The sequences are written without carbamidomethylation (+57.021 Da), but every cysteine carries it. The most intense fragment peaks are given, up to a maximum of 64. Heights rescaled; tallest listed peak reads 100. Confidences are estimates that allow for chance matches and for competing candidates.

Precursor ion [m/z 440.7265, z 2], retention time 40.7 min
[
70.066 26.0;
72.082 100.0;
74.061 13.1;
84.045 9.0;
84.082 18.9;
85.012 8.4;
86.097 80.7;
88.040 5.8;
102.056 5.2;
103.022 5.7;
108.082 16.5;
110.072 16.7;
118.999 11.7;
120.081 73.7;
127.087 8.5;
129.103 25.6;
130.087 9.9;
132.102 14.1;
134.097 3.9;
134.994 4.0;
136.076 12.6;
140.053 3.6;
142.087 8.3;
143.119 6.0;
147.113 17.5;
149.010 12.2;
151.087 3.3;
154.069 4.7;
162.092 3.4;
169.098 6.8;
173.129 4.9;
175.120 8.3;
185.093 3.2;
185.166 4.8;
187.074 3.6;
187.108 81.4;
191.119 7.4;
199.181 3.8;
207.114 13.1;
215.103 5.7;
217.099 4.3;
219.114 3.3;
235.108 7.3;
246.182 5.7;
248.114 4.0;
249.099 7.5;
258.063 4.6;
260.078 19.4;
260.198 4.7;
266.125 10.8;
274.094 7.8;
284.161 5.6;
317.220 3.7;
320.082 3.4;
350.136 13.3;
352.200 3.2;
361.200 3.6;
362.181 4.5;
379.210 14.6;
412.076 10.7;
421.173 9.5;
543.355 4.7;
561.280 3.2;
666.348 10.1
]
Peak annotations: 147.11 (y1+ +K); 246.18 (y2+ +V); 317.22 (y3+ +A); 666.35 (y6+ +SFD); 215.10 (b2+ +DV); 129.10 (y1-H2O+); 130.09 (y1-NH3+); 88.04 (a1+); 187.11 (a2+); 350.14 (SFD internal); 421.17 (SFDA internal); 72.08 (imm(V)); 84.08 (imm(K-NH3)); 120.08 (imm(F))
Candidate peptides:
- DVSFDAVK (90%)
Mods: none; Chemical formula: C39H61N9O14; Monoisotopic mass: 879.4338 Da; Share of listed intensity explained: 45%; Bonds covered: 4 of 7; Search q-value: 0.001; Observed mass: 879.438 Da; Stretches of unproven order: D1-V2, S3-D5

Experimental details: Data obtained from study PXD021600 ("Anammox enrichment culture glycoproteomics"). Organisms in this study: Candidatus Kuenenia stuttgartensis and Candidatus Brocadia sapporoensis. Conditions of this sample: material: enrichment culture biomass. Protease for the digest: trypsin. The instrument was Q Exactive, and the fragmentation method was HCD.